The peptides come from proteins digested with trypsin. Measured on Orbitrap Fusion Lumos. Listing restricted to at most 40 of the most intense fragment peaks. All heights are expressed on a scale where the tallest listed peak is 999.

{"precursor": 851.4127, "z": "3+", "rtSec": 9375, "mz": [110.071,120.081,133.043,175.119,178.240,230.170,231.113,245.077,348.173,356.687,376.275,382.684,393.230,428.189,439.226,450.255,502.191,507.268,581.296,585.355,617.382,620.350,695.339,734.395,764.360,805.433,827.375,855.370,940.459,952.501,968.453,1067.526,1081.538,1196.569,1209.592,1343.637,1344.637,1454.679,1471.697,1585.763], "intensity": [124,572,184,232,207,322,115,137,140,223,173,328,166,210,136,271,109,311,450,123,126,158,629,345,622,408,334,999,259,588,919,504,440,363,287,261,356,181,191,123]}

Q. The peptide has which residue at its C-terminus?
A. Arginine (R).

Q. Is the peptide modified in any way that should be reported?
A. Yes, it is modified: a TMT 6/10/11-plex tag on the N-terminus and carbamidomethylation on C5.

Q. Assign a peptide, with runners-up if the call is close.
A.
* [TMT6plex]-YGMNC[Carbamidomethyl]LIQFEDFANINAFR (99%)

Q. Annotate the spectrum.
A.
| m/z | ion |
|---|---|
| 175.119 | y1 |
| 507.268 | y4 |
| 620.350 | y5 |
| 734.395 | y6 |
| 805.433 | y7 |
| 952.501 | y8 |
| 1067.526 | y9 |
| 1196.569 | y10 |
| 1343.637 | y11 |
| 1471.697 | y12 |
| 393.230 | b1 |
| 450.255 | b2 |
| 581.296 | b3 |
| 695.339 | b4 |
| 855.370 | b5 |
| 968.453 | b6 |
| 1081.538 | b7 |
| 1209.592 | b8 |
| 1454.679 | y12-NH3 |
| 827.375 | a5 |
| 940.459 | a6 |
| 245.077 | int(ED) |
| 120.081 | imm. F |
| 133.043 | imm. C(cam) |
| 230.170 | cleaved tag |
| 1344.637 | y11+i |